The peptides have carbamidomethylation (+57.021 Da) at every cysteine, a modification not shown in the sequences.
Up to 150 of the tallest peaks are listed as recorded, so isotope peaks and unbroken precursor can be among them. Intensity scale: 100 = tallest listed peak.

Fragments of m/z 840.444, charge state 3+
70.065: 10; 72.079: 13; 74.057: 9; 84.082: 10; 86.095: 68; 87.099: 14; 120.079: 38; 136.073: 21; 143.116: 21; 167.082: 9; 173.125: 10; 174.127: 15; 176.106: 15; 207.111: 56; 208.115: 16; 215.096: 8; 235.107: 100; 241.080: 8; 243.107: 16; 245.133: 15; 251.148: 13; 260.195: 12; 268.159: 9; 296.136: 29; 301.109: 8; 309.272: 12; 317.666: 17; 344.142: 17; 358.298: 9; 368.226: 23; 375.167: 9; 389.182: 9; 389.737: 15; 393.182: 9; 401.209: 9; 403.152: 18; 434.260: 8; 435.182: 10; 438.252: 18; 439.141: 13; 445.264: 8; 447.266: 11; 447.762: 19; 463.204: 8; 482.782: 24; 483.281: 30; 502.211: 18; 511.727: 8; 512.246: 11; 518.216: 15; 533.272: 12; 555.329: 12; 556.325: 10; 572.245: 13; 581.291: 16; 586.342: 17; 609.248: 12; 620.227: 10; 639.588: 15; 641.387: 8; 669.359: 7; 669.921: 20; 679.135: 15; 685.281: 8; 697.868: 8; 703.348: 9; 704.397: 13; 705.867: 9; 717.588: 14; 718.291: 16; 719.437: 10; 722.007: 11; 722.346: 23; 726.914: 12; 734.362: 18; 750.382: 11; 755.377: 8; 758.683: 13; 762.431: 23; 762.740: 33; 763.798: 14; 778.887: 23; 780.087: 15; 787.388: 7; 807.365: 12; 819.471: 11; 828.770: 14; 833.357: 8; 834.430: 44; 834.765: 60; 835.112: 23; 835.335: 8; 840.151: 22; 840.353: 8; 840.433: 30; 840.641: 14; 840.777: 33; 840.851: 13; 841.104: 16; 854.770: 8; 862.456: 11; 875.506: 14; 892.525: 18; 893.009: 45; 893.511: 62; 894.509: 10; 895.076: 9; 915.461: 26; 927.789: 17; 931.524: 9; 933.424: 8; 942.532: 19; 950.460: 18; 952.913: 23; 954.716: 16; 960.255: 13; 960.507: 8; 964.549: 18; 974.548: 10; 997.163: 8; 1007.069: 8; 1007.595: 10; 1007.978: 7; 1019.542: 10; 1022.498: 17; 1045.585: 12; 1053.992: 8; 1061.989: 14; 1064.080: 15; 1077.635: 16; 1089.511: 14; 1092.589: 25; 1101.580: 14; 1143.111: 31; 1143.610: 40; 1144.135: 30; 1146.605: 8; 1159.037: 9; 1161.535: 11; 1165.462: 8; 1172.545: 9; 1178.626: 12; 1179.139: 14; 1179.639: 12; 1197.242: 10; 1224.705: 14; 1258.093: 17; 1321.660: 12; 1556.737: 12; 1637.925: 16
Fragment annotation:
260.195,y2 +IK
555.329,y5 +HSA
893.511,y8 +PQL
447.266,y8++
964.549,y9 +A
482.782,y9++
1077.635,y10 +L
1224.705,y11 +F
726.914,y13++ +DL
762.431,y14++ +A
892.525,y16++ +FL
1064.080,y19++ +DEV
1092.589,y20++ +G
1143.111,y21++ +T
1178.626,y22++ +A
235.107,b2 +YA
393.182,b4 +TG
389.737,y7-H2O++
875.506,y8-H2O
438.252,y8-H2O++
375.167,b4-H2O
718.291,b7-H2O
207.111,a2
834.430,precursor-H2O+++
296.136,internal HSA
344.142,internal DEV
70.065,imm P
72.079,imm V
84.082,imm K-NH3
86.095,imm L/I
120.079,imm F
136.073,imm Y
87.099,imm L/I 13C
208.115,a2 13C
834.765,precursor-H2O+++ 13C
894.509,y8 13C
1143.610,y21++ 13C
Top hit: YATGDEVFLADLFLAPQLHSAIK
Est. probability: 0.99
Molecular formula: C118H179N27O34; Calculated monoisotopic mass: 2518.3108 Da; Intensity explained: 38%; Bond coverage: 13 of 22; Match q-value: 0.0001; From protein: Glutathione S-transferase zeta class (L484_027945, W9S7K3); Position in protein: 158-180; Neutral mass: 2518.310 Da; Stretches of unproven order: D5-V7, F8-L9, D11-L12, P16-L18, H19-A21, I22-K23

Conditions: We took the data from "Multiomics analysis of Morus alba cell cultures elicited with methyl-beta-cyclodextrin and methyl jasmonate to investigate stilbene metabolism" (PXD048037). Source organism: Morus alba. Sample conditions: material: suspension culture cells; extract: total protein, phenol extraction, tryptic digest. Digestion: trypsin. The measurements used 6550 iFunnel Q-TOF LC/MS as the mass spectrometer and CID for fragmentation.